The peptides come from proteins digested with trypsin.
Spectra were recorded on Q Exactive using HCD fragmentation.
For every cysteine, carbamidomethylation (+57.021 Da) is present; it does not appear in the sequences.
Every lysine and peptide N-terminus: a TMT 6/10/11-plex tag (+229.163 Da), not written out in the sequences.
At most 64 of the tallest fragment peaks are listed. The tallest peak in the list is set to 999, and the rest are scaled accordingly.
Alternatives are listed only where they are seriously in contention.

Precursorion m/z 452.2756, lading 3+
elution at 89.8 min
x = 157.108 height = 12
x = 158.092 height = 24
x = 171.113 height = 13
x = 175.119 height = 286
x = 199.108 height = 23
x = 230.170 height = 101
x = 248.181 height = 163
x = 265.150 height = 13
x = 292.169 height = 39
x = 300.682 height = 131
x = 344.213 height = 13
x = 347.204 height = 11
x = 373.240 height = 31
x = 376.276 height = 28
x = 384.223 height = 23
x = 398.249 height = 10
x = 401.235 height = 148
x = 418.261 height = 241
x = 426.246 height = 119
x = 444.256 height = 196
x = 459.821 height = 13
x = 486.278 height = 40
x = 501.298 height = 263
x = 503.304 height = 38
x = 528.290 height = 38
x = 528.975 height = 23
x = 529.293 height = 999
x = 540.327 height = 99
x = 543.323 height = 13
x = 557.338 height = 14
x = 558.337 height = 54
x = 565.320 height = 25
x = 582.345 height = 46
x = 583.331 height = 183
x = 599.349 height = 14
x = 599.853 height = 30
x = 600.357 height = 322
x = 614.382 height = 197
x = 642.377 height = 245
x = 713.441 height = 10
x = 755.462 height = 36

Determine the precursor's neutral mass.
Evaluating 3 × (m/z − 1.00728) gives 1353.805 Da.

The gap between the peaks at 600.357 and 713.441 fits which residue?
For a gap of 113.084, the match is leucine or isoleucine (L/I), with residue mass 113.084.

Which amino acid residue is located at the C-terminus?
Arginine, i.e. R.

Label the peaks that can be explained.
y1 +R = 175.119, y4 +TAR = 503.304, y5 +P = 600.357, y5++ = 300.682, y6 +I = 713.441, b2 +GG = 344.213, b3 +G = 401.235, b4 +Q = 529.293, b5 +I = 642.377, b6 +I = 755.462, y1-H2O = 157.108, y1-NH3 = 158.092, y4-NH3 = 486.278, y5-H2O = 582.345, y5-NH3 = 583.331, y5-NH3++ = 292.169, a3 = 373.240, a4 = 501.298, a5 = 614.382, int PT-CO = 171.113, int PT = 199.108, int PTAR = 426.246, tag ion = 230.170

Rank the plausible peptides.
1. GGGQIIPTARR - very high

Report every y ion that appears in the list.
y1, y4, y5 and y6.

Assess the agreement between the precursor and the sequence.
The calculated m/z equals 452.2754; accordingly, the error equals +0.4 ppm.

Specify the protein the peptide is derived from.
116 kDa U5 small nuclear ribonucleoprotein component (EFTUD2, Q15029), residues 804 to 814 (not unique: other genes encoding it, 1).

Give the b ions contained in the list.
b2, b3, b4, b5 and b6.